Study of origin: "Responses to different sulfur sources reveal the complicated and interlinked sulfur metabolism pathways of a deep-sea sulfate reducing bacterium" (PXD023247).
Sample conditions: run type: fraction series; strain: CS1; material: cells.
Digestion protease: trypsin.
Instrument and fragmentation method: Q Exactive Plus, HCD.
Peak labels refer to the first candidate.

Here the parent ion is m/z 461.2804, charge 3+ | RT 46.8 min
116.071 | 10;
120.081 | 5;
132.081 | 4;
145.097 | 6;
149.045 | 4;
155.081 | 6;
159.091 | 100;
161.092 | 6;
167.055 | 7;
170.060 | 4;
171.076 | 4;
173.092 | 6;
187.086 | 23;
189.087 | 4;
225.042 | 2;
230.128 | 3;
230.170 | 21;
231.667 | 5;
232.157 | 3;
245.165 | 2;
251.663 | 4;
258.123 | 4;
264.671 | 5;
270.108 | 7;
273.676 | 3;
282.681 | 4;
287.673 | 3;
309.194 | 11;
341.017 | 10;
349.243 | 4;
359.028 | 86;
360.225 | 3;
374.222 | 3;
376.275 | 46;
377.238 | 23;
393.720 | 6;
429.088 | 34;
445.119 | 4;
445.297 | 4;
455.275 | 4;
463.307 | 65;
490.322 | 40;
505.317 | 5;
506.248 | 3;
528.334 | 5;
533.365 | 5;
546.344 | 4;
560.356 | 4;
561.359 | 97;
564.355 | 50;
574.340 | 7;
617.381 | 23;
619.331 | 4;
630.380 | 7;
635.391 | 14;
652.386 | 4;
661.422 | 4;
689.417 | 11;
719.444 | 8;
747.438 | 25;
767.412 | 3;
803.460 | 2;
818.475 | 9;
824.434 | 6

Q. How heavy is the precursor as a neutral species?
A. In daltons, 1380.819, from (m/z − 1.00728) × 3.

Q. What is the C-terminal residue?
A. Lysine, i.e. K.

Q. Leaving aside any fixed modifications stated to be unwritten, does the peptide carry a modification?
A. Yes; a TMT 6/10/11-plex tag on the N-terminus and a TMT 6/10/11-plex tag on K8.

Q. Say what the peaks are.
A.
376.28	y1+
463.31	y2+
232.16	y2++
564.36	y3+
282.68	y3++
635.39	y4+
377.24	b1+
490.32	b2+
561.36	b3+
747.44	b4+
818.48	b5+
445.30	y2-H2O+
546.34	y3-H2O+
273.68	y3-H2O++
617.38	y4-H2O+
309.19	y4-H2O++
803.46	y5-H2O+
349.24	a1+
533.37	a3+
719.44	a4+
455.28	prec-H2O+++
145.10	int. AT-CO
155.08	int. AT-H2O
161.09	int. TS-CO
171.08	int. TS-H2O
173.09	int. AT
189.09	int. TS
230.13	int. AW-CO
258.12	int. AW
120.08	F immonium
159.09	W immonium
230.17	tag ion

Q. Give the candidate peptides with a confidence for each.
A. [TMT6plex]-FIAWATSK[TMT6plex] [99%]

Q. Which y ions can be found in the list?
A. y1, y2, y3 and y4.

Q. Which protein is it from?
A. Sugar ABC transporter substrate-binding protein (E8L03_11650, A0ABX6NKW4), residues 307 to 314 (other genes whose proteins hold it: 1).